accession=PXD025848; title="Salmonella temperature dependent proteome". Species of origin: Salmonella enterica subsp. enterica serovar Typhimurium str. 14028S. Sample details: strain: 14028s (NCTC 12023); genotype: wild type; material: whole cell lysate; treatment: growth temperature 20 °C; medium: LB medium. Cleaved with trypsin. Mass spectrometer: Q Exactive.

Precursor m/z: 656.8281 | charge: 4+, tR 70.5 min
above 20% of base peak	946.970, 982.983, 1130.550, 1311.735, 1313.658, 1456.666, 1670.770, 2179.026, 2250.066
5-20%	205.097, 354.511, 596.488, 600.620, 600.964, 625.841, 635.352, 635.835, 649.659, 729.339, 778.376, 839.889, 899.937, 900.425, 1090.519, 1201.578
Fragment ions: 205.097: b2; 839.889: y14 2+; 946.970: y16 2+; 1201.578: y23-H2O 2+; 2179.026: y20; 2250.066: y21
Plausible peptides:
1) FGVAAGSAATLNQGTRLC(+57.02)SRDDTQK: 60%